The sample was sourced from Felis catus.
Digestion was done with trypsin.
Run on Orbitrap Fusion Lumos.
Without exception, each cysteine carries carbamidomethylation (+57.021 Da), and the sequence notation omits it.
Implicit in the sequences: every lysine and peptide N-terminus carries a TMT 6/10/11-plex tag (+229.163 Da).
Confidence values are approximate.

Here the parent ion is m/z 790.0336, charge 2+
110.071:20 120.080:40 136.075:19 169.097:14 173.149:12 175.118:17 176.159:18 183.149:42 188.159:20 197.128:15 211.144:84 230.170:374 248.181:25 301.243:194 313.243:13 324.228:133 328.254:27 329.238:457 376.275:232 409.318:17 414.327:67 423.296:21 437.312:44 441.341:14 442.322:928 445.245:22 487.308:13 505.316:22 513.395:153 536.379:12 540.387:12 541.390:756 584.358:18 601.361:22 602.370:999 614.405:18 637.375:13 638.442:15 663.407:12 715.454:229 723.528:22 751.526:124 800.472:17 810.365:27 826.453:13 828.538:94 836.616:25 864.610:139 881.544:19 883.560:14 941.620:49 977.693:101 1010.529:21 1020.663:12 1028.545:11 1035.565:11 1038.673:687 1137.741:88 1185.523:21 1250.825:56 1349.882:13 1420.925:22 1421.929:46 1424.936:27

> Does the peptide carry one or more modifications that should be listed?
Modifications to report: none.

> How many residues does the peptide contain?
It contains 10 residues.

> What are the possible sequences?
VLVPLLLPEK, probability 99%

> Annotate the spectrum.
183.149  internal-PL-CO
197.128  internal-VP
211.144  internal-PL
230.170  cleaved tag
301.243  a1
324.228  internal-PLL
329.238  b1
376.275  y1
414.327  a2
423.296  internal-LVPL
437.312  internal-PLLL
442.322  b2
487.308  y2-H2O
505.316  y2
513.395  a3
541.390  b3
584.358  y3-H2O
602.370  y3
638.442  b4
663.407  internal-PLLLPE
715.454  y4
723.528  a5
751.526  b5
828.538  y5
836.616  a6
864.610  b6
941.620  y6
977.693  b7
1020.663  y7-H2O
1038.673  y7
1137.741  y8
1250.825  y9

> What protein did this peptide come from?
Mannose-P-dolichol utilization defect 1 (MPDU1, A0ABI7YCC1), residues 12 to 21.

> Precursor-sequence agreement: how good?
Using the theoretical m/z of 790.0336, one obtains an error of 0.0 ppm.